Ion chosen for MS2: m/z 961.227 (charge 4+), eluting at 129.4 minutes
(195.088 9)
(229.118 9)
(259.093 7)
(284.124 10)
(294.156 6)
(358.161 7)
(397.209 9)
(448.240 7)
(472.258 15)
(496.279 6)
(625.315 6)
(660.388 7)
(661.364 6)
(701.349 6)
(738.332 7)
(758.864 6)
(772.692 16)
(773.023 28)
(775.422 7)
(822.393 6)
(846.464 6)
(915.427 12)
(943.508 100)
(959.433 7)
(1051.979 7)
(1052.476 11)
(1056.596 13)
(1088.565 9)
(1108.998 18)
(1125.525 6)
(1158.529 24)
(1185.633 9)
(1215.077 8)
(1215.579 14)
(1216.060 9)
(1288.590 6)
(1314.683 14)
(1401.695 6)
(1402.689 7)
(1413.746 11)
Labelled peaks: y4 = 448.240; y6 +LV = 660.388; y7 +D = 775.422; y8 +A = 846.464; y9 +P = 943.508; y9++ = 472.258; y10 +I = 1056.596; y11 +E = 1185.633; y12 +E = 1314.683; y13 +V = 1413.746; b2 +GH = 195.088; b3 +V = 294.156; b7 = 738.332; b10 +MK(+57.02)A = 1125.525; b11 +Y = 1288.590; b12 +I = 1401.695; b12++ = 701.349; b14++ +NQ = 822.393; b16++ +GE = 915.427; b19++ +SGE = 1051.979; b20++ +N = 1108.998; b21++ +V = 1158.529; b21+++ = 772.692; b22++ +L = 1215.077; internal DL = 229.118; internal EE = 259.093; internal PAD = 284.124; internal VEE = 358.161; internal IPAD = 397.209; internal PADLV = 496.279; internal PADLVE = 625.315; b21+++ isotope = 773.023; b19++ isotope = 1052.476; b22++ isotope = 1215.579; b12 isotope = 1402.689
Peptide candidates:
#1 GHVDLTDMK(+57.02)AYINQGESGENVLVEEIPADLVETAK: 0.70
#2 something unlisted: 0.30
Observed mass: 3840.879 Da

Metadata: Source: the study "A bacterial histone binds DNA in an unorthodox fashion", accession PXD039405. Sample conditions: organism: Bdellovibrio bacteriovorus; material: cells; extract: whole cell extract; method: Q Exactive, HCD, 120 min gradient. The proteins had been digested by trypsin. Fragmented using HCD.